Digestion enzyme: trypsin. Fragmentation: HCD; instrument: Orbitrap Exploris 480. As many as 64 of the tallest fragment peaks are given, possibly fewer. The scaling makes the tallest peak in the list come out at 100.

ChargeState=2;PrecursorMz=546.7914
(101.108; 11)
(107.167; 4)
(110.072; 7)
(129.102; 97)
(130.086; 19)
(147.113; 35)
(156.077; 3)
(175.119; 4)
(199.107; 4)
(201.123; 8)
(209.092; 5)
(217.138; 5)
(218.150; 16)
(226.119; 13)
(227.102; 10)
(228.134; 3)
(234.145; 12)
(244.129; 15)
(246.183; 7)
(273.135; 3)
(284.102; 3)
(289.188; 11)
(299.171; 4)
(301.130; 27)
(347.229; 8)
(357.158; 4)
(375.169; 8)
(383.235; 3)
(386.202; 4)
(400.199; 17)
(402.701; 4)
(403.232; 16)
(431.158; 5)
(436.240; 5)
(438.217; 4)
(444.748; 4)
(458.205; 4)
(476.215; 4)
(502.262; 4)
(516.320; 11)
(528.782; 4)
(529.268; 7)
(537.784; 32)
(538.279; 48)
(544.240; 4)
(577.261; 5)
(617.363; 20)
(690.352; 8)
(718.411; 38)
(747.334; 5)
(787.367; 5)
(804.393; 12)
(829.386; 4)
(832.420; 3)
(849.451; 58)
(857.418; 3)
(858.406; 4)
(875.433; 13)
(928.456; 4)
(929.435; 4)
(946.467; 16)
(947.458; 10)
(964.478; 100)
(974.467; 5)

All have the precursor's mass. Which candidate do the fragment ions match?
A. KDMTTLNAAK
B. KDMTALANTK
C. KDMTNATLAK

A
b and y ions matched to peaks: 19 for A, 9 for B and 12 for C.

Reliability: 99%
Peak assignments: 101.108: a1, 129.102: y1-H2O, 130.086: y1-NH3, 147.113: y1, 201.123: y2-NH3, 218.150: y2, 226.119: b2-H2O, 227.102: b2-NH3, 228.134: internal-LN, 244.129: b2, 289.188: y3, 299.171: internal-LNA, 357.158: b3-H2O, 375.169: b3, 386.202: y4-NH3, 402.701: b7++, 403.232: y4, 438.217: b8++, 458.205: b4-H2O, 476.215: b4, 516.320: y5, 537.784: parent-H2O++, 538.279: parent-NH3++, 577.261: b5, 617.363: y6, 690.352: b6, 718.411: y7, 787.367: b7-NH3, 804.393: b7, 832.420: y8-NH3, 849.451: y8, 857.418: b8-H2O, 858.406: b8-NH3, 875.433: b8, 928.456: b9-H2O, 929.435: b9-NH3, 946.467: b9, 947.458: y9-NH3, 964.478: y9